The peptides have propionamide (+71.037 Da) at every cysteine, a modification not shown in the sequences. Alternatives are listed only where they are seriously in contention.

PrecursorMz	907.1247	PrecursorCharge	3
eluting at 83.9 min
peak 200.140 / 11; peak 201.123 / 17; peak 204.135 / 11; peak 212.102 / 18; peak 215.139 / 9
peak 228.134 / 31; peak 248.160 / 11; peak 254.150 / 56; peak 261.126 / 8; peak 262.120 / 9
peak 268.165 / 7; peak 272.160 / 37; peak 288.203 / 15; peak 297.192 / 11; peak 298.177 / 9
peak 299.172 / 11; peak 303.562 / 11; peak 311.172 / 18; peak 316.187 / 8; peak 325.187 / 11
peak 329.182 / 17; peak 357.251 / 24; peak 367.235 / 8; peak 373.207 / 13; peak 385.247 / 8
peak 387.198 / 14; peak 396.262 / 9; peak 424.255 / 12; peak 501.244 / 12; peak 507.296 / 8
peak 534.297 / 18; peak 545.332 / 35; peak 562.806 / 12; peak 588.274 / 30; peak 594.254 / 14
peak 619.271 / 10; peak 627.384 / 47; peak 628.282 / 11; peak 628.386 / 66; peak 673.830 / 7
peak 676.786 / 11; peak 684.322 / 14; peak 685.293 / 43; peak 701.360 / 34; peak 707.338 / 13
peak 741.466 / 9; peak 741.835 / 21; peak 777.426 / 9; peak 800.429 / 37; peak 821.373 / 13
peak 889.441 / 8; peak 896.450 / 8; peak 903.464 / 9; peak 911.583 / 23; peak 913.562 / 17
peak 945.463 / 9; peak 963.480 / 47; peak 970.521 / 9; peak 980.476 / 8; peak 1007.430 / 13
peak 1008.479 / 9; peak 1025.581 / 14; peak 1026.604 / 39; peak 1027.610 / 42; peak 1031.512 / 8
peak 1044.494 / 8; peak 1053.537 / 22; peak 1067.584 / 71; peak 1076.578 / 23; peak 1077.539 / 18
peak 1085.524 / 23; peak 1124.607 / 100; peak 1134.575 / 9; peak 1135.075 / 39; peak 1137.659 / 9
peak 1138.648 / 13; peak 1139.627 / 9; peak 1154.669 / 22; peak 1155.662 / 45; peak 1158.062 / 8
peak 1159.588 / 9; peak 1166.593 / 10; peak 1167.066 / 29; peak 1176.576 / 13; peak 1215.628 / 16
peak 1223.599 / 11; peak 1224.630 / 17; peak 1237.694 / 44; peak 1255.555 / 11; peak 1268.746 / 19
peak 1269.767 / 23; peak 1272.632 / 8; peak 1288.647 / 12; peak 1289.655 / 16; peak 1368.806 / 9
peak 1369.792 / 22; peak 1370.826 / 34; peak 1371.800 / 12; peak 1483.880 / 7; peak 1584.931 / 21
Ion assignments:
mz,ion
387.20,y3
501.24,y4
588.27,y5
701.36,y6
800.43,y7
970.52,y9
1067.58,y10
534.30,y10++
1124.61,y11
562.81,y11++
1237.69,y12
821.37,b7
1007.43,b9
1255.56,b11
628.28,b11++
685.29,b12++
741.84,b13++
1167.07,b22++
1215.63,b23++
684.32,y6-NH3
619.27,b11-H2O++
676.79,b12-NH3++
1158.06,b22-H2O++
212.10,internal GPG
268.17,internal IGP
325.19,internal IGPG
367.24,internal PGLV
Rank 1: DPNPM(ox)HIDATFNIIGPGLVLSNPDR
Estimated confidence: 0.85
Close rivals: DPNPMH(ox)IDATFNIIGPGLVLSNPDR (confidence 0.05)
Molecular formula: C119H187N33O38S
Precursor error: +3.2 ppm
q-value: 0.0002
Measured neutral mass: 2718.352 Da
Stretches of unproven order: D1-I7, D8-A9, T10-F11, G17-L18, D24-R25

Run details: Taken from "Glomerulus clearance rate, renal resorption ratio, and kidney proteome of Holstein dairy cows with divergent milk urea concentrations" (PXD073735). Derived from Bos taurus. Digestion: trypsin. Acquired on Q Exactive HF.